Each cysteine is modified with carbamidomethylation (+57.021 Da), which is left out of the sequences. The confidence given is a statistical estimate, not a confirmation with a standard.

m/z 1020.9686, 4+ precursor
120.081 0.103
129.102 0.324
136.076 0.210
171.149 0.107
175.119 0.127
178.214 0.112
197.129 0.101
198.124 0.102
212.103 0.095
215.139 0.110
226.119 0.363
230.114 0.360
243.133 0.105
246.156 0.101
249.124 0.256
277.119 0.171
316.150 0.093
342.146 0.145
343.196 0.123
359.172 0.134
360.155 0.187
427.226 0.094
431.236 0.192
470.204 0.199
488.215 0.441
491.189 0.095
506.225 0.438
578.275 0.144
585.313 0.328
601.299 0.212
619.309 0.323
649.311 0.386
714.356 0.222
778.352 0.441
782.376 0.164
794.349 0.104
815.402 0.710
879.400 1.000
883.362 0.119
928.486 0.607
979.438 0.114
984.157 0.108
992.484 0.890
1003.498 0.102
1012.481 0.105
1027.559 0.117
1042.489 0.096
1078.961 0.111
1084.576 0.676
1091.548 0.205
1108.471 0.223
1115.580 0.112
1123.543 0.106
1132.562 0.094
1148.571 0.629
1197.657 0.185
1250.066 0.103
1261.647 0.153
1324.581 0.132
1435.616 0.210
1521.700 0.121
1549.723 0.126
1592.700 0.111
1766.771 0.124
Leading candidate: unassigned
Neutral mass: 4079.845 Da

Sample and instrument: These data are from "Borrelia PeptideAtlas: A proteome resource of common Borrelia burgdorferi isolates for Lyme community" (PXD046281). Sampled organism(s): Borreliella burgdorferi. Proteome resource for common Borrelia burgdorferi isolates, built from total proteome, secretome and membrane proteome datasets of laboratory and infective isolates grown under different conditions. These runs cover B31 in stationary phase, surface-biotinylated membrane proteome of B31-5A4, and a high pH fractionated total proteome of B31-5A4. Sample conditions: run type: fraction series; strain: B31-5A4; extract: total proteome, high pH reversed-phase fractionation; fraction: fraction 8.